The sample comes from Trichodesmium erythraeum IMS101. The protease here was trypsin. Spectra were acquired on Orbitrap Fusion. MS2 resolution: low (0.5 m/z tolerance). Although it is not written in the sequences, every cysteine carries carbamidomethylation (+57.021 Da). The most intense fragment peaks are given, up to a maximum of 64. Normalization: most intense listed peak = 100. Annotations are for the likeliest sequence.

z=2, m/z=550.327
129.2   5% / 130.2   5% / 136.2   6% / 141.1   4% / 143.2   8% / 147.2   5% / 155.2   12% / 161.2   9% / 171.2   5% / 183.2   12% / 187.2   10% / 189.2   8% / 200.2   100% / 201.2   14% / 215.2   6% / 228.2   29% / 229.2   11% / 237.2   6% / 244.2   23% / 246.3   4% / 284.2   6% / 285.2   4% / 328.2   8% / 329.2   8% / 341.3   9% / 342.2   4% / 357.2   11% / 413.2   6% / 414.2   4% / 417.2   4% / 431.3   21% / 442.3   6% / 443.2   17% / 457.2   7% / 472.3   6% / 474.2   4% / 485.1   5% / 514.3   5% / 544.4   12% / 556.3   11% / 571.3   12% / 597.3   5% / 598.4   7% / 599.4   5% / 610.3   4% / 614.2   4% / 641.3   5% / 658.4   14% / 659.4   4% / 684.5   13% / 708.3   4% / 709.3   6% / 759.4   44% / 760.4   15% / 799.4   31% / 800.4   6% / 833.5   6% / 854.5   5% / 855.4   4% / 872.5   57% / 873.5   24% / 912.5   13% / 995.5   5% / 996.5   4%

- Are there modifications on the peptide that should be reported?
  None.

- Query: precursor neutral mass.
  In daltons, 1098.639, from (m/z − 1.00728) × 2.

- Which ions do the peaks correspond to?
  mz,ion
129.2,y1-H2O
147.2,y1
200.2,a2
228.2,b2
246.3,y2
341.3,b3
357.2,y3-NH3
413.2,y4-H2O
431.3,y4
442.3,b4
544.4,y5
556.3,b5
658.4,y6
659.4,y6 isotope
709.3,b7-NH3
759.4,y7
760.4,y7 isotope
854.5,b8
872.5,y8
873.5,y8 isotope

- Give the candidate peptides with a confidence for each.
  NILTNLGQVK
Certainty: near certain, 99%
Other possibilities: none